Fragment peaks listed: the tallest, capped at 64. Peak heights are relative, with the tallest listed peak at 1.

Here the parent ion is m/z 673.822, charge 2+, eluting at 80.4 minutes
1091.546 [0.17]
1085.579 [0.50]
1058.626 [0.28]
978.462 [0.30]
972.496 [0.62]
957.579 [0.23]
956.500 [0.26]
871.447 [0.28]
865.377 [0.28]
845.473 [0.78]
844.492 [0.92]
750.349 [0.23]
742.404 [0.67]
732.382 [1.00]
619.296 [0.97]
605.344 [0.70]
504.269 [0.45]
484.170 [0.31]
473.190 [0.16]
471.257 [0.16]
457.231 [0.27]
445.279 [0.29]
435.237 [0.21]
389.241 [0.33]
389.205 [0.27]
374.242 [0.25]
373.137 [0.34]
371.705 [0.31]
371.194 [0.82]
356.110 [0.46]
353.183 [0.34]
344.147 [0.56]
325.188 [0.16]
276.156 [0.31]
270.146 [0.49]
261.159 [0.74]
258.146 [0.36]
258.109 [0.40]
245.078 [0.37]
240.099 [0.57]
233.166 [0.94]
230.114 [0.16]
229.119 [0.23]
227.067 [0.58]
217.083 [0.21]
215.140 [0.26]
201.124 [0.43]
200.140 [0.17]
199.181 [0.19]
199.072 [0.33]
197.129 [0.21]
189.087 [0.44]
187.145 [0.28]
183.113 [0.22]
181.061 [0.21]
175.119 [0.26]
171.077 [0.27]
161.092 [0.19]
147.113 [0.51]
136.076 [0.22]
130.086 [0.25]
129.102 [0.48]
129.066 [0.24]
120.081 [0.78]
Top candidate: EDEQLIDDLEK
Posterior probability: 99%
PTMs: none
Formula: C56H91N13O25
Bond coverage: 8 of 10
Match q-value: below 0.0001
Protein match: Polyribonucleotide nucleotidyltransferase (pnp, Q8RIA1)
Measured neutral mass: 1345.629 Da
Stretches of unproven order: E1-D2, E3-Q4
Ion assignments:
129.102 → y1-H2O
130.086 → y1-NH3
147.113 → y1
217.083 → a2
227.067 → b2-H2O
245.078 → b2
258.146 → y2-H2O
276.156 → y2
344.147 → int IDD
353.183 → int EQL-H2O
356.110 → b3-H2O
371.194 → int EQL
373.137 → int DEQ
389.241 → y3
457.231 → int LIDD
473.190 → int DDLE
484.170 → b4-H2O
504.269 → y4
619.296 → y5
732.382 → y6
845.473 → y7
956.500 → y8-NH3
Probably mixed in: STVTIGLTQALNK, 2+, precursor 673.39. Ions: b2 189.087, y2 261.159, y3 374.242, b4 389.205, y4 445.279, y8 844.492, y9 957.579, y10 1058.626

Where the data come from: Sample organism: Fusobacterium nucleatum subsp. nucleatum ATCC 23726. Recorded for this sample: strain: ATCC 23726; material: cells; genome: NZ_CP028109.1. Digested with trypsin. The fragmentation method was HCD, and the measurements were made on Orbitrap Fusion.